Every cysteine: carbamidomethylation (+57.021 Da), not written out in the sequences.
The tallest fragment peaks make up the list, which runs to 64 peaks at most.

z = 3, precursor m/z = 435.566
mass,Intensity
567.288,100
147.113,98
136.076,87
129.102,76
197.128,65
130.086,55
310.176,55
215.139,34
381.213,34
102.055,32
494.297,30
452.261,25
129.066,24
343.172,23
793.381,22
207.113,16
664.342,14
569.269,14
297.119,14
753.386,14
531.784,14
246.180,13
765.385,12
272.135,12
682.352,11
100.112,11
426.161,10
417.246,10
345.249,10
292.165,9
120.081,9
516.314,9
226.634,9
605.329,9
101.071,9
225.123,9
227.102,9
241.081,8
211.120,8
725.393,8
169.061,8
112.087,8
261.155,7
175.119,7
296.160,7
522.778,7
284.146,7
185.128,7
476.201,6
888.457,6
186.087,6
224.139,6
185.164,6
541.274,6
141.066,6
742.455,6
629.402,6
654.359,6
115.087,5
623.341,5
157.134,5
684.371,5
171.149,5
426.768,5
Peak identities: 102.055 a1; 112.087 Imm-R-NH3; 129.102 y1-H2O; 130.086 y1-NH3; 136.076 Imm-Y; 147.113 y1; 157.134 IA-CO internal; 185.128 IA internal; 215.139 a2; 225.123 b2-H2O; 226.634 b4-H2O++; 227.102 PE internal; 272.135 RD internal; 284.146 b5-H2O++; 292.165 y2-H2O; 296.160 b3-H2O; 310.176 y2; 343.172 ARD internal; 381.213 y3; 452.261 b4-H2O; 494.297 y4; 522.778 y9-H2O++; 531.784 y9++; 567.288 b5-H2O; 605.329 y5-H2O; 623.341 y5; 654.359 a6; 664.342 b6-H2O; 682.352 b6; 793.381 b7-H2O
Leading candidate: EIARDPELAYK (secure, 99%)
Modifications: none
Formula: C58H93N15O19
Theoretical neutral mass: 1303.6772 Da
Share of listed intensity explained: 70%
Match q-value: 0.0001

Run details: Proteins were proteolysed with trypsin. Fragment spectra were generated by HCD and measured on Q Exactive.